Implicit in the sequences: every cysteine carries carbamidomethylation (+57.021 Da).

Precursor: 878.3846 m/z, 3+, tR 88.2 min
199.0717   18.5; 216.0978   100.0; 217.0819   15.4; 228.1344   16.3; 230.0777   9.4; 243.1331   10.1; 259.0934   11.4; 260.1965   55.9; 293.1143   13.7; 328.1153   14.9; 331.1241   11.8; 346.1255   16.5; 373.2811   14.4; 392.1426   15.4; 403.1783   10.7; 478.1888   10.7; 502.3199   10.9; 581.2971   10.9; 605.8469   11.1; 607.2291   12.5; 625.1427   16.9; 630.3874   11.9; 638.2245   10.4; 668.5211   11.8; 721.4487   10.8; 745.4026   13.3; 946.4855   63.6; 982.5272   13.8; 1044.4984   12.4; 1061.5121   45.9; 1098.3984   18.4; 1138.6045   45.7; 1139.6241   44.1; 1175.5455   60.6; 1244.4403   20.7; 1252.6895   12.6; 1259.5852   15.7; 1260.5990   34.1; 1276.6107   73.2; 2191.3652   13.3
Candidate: TNFDEYESEEITNDSNDQEIIK
Confidence: near certain
Elemental formula: C110H165N27O48; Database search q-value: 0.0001; Order not fixed by the main ion series: T1-N2, F3-D4, Y6-E10, S15-N16, I21-K22
Identified fragments:
mz,ion
260.1965,y2+
373.2811,y3+
502.3199,y4+
630.3874,y5+
745.4026,y6+
946.4855,y8+
1061.5121,y9+
1175.5455,y10+
1276.6107,y11+
216.0978,b2+
478.1888,b4+
607.2291,b5+
1244.4403,b10+
1044.4984,y9-NH3+
1259.5852,y11-NH3+
199.0717,b2-NH3+
1098.3984,b9-NH3+
217.0819,internal-ES
230.0777,internal-ND
243.1331,internal-EI
259.0934,internal-EE
293.1143,internal-EY
328.1153,internal-ESE-H2O
331.1241,internal-TND
346.1255,internal-ESE
392.1426,internal-FDE

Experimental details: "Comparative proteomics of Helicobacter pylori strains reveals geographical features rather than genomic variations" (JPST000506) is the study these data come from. Sample details: organism: Helicobacter pylori. Proteins were digested with trypsin.